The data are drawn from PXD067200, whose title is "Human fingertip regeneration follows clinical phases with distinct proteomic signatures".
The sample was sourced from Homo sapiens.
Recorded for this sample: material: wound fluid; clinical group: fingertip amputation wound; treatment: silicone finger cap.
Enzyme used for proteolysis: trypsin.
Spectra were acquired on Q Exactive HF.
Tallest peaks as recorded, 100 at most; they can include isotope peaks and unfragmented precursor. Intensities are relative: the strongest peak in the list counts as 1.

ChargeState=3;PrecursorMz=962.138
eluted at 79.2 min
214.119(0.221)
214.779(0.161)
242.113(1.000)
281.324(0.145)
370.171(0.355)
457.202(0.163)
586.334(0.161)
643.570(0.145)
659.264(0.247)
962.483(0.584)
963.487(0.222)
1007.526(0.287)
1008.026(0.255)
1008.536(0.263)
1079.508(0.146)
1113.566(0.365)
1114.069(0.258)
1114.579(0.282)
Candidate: (+26.02)-SQQSSDPDPNC(+57.02)VDRPVEGYLAVAVVR, toss-up, 40%
Measured neutral mass: 2883.392 Da
Matched peaks: a2 = 214.119, b2 = 242.113, b3 = 370.171, b4 = 457.202, b6 = 659.264, y18++ = 1007.526, y18++ M+1 = 1008.026, y20++ = 1113.566, y20++ M+1 = 1114.069, y20++ M+2 = 1114.579